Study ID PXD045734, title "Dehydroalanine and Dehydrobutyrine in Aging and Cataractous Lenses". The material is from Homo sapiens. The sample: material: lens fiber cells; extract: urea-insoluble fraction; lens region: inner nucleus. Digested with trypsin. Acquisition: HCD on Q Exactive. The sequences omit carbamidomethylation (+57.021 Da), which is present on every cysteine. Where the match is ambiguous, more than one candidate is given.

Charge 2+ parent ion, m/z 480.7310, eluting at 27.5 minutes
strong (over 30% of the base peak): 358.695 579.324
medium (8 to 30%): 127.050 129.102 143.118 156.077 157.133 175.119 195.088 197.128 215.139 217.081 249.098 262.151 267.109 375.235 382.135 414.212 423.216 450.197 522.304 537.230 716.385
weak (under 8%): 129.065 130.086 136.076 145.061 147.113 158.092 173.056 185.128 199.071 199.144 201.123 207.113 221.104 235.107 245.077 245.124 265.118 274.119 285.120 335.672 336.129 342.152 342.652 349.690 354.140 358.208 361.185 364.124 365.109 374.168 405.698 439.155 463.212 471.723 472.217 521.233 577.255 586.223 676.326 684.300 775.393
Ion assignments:
158.092 y1-NH3
175.119 y1
195.088 internal HG
201.123 internal IS
217.081 a2
245.077 b2
245.124 y2-NH3
249.098 internal EH-H2O
262.151 y2
267.109 internal EH
349.690 y6-H2O++
354.140 a3
358.208 y3-NH3
358.695 y6++
364.124 b3-H2O
375.235 y3
382.135 b3
414.212 y7-H2O++
423.216 y7++
439.155 b4
471.723 precursor-H2O++
472.217 precursor-NH3++
522.304 y4
579.324 y5
586.223 b5
716.385 y6
Suggested sequence: DEHGFISR
Posterior probability: 0.99
Chemical formula: C41H61N13O14 | Specificity: one end was not made by the enzyme